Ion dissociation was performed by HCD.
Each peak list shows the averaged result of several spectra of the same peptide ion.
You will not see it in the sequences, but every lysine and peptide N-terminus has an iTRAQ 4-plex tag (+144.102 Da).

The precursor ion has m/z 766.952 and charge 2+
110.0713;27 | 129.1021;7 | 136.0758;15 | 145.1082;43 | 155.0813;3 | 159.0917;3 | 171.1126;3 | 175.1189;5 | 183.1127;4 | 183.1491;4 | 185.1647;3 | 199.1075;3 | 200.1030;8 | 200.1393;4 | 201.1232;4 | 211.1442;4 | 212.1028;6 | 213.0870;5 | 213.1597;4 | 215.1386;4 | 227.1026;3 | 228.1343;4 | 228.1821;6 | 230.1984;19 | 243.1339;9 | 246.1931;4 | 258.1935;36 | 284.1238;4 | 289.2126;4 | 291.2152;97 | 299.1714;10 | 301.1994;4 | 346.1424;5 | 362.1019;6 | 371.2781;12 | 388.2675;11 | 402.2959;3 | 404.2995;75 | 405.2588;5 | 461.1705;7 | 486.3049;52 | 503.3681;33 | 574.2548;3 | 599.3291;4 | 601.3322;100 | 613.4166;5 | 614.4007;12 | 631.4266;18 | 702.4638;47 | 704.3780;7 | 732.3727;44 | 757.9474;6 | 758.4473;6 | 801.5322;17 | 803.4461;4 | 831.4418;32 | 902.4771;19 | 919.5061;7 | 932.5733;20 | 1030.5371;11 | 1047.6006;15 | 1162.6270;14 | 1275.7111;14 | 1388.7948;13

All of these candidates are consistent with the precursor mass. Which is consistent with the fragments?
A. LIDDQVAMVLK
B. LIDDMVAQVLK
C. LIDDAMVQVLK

B
Count of matched b and y ions: 12 for A, 18 for B and 14 for C.

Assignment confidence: confident, 99%
Fragment annotation: whole tag at 145.11; internal VA at 171.11; internal VL-CO at 185.16; internal AQ at 200.10; internal QV-CO at 200.14; internal VL at 213.16; internal QV at 228.13; a1 at 230.20; b1 at 258.19; y1 at 291.22; internal VAQ at 299.17; internal DMV at 346.14; internal DDM at 362.10; b2 at 371.28; y2 at 404.30; internal DDMV at 461.17; b3 at 486.30; y3 at 503.37; b4 at 601.33; y4-H2O at 613.42; y4-NH3 at 614.40; y4 at 631.43; y5 at 702.46; a5 at 704.38; b5 at 732.37; parent-H2O(2+) at 757.95; parent-H2O(2+) M+1 at 758.45; y6 at 801.53; a6 at 803.45; b6 at 831.44; b7 at 902.48; y7 at 932.57; b8 at 1030.54; y8 at 1047.60; y9 at 1162.63; y10 at 1275.71